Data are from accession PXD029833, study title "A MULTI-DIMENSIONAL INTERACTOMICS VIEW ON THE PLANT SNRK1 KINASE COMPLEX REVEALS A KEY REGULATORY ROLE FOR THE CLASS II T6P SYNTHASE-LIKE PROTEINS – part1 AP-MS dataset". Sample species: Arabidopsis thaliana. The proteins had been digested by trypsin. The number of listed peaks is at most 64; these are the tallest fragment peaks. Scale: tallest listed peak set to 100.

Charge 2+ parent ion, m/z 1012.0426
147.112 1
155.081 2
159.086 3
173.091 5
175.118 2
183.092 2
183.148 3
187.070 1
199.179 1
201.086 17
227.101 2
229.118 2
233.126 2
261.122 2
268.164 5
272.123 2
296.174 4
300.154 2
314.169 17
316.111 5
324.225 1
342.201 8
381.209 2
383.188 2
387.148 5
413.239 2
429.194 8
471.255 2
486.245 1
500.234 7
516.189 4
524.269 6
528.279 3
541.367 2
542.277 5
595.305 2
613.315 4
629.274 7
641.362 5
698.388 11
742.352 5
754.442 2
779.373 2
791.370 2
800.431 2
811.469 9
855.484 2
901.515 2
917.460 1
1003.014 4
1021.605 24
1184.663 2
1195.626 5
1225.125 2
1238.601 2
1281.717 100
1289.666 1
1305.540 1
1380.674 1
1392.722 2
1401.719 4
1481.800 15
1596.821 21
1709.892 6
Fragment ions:
147.112 → y1
381.209 → y3
528.279 → y4
641.362 → y5
698.388 → y6
811.469 → y7
1021.605 → y9
1184.663 → y10
1281.717 → y11
1481.800 → y13
1596.821 → y14
1709.892 → y15
201.086 → b2
314.169 → b3
542.277 → b5
613.315 → b6
742.352 → b7
524.269 → b5-H2O
595.305 → b6-H2O
173.091 → a2
187.070 → DA internal
227.101 → EP internal
229.118 → LD internal
233.126 → PY-CO internal
261.122 → PY internal
300.154 → LDA internal
316.111 → DAE internal
324.225 → PIL internal
342.201 → ILD internal
413.239 → AILD internal
429.194 → LDAE internal
471.255 → PYPI internal
Interpretation: EAILDAEPYPILGLFSFK - near certain
Chemical formula: C98H147N19O27 | Intensity explained: 78% | Bonds covered: 14 of 17 | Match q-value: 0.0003 | Neutral mass: 2022.071 Da | Stretches of unproven order: E1-A2, P10-I11, S16-F17